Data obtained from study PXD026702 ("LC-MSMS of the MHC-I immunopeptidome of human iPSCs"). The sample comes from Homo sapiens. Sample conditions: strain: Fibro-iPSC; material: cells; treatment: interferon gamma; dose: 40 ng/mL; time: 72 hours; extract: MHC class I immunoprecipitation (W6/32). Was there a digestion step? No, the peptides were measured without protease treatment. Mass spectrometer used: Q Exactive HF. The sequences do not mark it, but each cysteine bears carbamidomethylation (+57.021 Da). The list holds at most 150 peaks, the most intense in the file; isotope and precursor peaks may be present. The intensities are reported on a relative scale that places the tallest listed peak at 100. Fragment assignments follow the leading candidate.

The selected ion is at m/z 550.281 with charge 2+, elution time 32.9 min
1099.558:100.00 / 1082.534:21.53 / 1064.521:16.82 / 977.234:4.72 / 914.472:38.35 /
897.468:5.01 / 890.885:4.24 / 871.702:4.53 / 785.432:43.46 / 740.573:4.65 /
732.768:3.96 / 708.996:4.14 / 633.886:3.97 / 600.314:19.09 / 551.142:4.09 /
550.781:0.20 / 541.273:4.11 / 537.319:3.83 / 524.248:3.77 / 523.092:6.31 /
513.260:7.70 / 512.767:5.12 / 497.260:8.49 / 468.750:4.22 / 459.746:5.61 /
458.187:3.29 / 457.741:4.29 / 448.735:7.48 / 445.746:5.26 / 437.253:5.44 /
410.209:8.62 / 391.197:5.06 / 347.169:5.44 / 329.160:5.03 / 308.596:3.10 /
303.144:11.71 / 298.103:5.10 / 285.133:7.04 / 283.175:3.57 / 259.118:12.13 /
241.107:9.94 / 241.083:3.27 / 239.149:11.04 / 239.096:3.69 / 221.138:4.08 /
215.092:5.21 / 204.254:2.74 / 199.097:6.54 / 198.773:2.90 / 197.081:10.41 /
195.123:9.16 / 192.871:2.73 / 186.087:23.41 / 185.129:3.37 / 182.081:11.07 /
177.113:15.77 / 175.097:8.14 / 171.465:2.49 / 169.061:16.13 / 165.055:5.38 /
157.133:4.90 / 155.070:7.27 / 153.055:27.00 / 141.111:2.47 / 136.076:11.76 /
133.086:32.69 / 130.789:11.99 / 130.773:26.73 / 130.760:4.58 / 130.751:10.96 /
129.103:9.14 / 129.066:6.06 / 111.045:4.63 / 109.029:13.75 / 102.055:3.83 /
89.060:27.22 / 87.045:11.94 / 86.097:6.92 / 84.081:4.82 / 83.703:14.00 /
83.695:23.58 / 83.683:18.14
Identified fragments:
182.081  y1
437.253  y3
600.314  y4
785.432  y6
914.472  y7
457.741  y7²⁺
186.087  b2
410.209  b7²⁺
459.746  b8²⁺
448.735  y7-H2O²⁺
512.767  y8-H2O²⁺
513.260  y8-NH3²⁺
169.061  b2-NH3
298.103  b3-NH3
541.273  precursor-H2O²⁺
1099.558  precursor
84.081  K-NH3 immonium
102.055  E immonium
136.076  Y immonium
Interpretation: GQEGKYRVY
Estimated confidence: 0.99
Mods: none; Share of listed intensity explained: 38%; Backbone bonds with an ion: 6 of 8; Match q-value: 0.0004; Source protein: Nucleosome-remodeling factor subunit BPTF (BPTF, Q12830); Stretches of unproven order: G1-Q2, G4-K5